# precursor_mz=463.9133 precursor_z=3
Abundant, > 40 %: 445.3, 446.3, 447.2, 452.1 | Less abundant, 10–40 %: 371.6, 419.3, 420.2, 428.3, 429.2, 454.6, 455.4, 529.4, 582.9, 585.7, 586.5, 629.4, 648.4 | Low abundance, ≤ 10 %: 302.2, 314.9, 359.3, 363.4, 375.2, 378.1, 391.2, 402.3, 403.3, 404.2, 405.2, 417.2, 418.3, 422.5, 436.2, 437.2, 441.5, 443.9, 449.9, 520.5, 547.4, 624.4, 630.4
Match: NSLENALTSALEK
How sure: 0.95
Not ruled out: n/a
Modified residues: none
Elemental formula: C58H100N16O23
Precursor error: +2.4 ppm
Intensity explained: 9%
Cleavages seen: 3 of 12
Observed mass: 1388.718 Da
Order taken from the database: N1-A6, S9-K13
Ion assignments:
547.4: y5
629.4: b6
630.4: b6 M+1
648.4: y6

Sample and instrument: The specimen is from Haloferax volcanii. Recorded for this sample: strain: H66; genotype: wild type; material: cells; extract: cytosolic fraction; medium: Hv-Ca medium with uracil; time: exponential phase (OD650 0.6-0.74). The digesting enzyme was trypsin. The peptide ions were fragmented by CID; the mass spectrometer was LTQ Orbitrap Velos. MS2 resolution: low (0.5 m/z tolerance).